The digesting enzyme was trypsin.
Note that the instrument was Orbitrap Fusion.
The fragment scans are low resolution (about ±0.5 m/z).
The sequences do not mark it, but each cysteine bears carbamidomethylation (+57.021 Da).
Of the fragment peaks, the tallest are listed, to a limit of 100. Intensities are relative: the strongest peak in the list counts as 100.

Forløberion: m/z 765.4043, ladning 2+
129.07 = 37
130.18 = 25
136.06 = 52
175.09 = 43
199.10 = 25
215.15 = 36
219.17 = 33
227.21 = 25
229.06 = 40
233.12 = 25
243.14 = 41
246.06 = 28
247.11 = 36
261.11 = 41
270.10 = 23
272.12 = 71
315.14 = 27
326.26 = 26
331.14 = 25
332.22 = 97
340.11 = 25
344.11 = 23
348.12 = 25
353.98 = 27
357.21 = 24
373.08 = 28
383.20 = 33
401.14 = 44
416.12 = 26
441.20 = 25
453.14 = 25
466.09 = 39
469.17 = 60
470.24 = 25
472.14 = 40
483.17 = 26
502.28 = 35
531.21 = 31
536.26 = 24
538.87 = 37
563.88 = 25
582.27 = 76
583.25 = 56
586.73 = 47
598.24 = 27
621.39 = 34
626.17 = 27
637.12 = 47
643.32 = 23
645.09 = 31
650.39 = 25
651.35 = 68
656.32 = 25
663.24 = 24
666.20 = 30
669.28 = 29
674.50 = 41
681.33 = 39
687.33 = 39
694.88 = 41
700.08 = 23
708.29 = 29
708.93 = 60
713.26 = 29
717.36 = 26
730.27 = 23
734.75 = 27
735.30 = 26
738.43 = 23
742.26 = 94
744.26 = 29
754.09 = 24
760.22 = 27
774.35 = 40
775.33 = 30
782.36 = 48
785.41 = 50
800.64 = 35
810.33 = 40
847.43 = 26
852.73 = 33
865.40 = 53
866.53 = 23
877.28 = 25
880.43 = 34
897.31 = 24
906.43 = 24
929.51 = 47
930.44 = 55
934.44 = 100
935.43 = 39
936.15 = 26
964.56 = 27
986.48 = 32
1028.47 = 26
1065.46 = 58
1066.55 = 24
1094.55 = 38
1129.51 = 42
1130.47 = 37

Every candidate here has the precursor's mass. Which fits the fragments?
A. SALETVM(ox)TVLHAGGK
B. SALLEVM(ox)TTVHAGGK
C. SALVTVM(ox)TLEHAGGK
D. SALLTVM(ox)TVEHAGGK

A

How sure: very high
What each peak is:
ion	m/z
y3+ +GGK	261.11
y4+ +A	332.22
y5+ +H	469.17
y6+ +L	582.27
y7+ +V	681.33
y8+ +T	782.36
y9+ +M(ox)	929.51
y10+ +V	1028.47
y11+ +T	1129.51
b3+ +SAL	272.12
b4+ +E	401.14
b5+ +T	502.28
y1-H2O+	129.07
y4-NH3+	315.14
b7-H2O+	730.27
b9-H2O+	930.44
a4+	373.08
y5+ 13C	470.24
y11+ 13C	1130.47